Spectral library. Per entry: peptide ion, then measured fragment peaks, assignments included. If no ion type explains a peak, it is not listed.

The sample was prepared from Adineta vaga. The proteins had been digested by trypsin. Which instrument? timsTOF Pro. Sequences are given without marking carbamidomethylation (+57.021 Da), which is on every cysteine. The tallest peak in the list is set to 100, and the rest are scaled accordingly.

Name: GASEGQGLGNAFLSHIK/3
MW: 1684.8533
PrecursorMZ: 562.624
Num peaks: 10
484.289 35 y4
578.830 22 y11(2+)
587.243 19 b7
597.372 100 y5
744.437 20 y6
815.478 39 y7
986.537 75 y9
1156.648 26 y11
1266.688 86 y12-H2O
1557.815 50 y15
Conf.: 0.99

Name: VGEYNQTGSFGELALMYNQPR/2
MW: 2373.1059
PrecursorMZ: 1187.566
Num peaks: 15
272.171 1 y2
514.275 2 y4
674.276 1 b6-NH3
677.338 5 y5
691.305 2 b6
792.353 2 b7
808.377 5 y6
921.459 3 y7
936.411 1 b9
992.499 2 y8
1083.478 1 b10
1105.581 1 y9
1291.649 1 y11
2088.983 2 y18
2374.114 100 p
Conf.: 0.99

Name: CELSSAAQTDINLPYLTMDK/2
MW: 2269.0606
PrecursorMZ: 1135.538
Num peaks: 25
290.082 2 b2
393.178 6 y3
403.164 5 b3
490.198 6 b4
494.230 9 y4
559.217 3 b5-H2O
577.232 2 b5
607.310 4 y5
630.258 5 b6-H2O
648.267 7 b6
701.293 3 b7-H2O
719.303 9 b7
829.347 3 b8-H2O
847.363 6 b8
849.414 2 y7-H2O
867.428 28 y7
980.506 6 y8
1094.559 4 y9
1176.525 2 b11
1207.647 4 y10
1322.666 2 y11
1403.644 6 b13
1423.715 5 y12
1622.818 2 y14
2270.059 100 p
Conf.: 0.99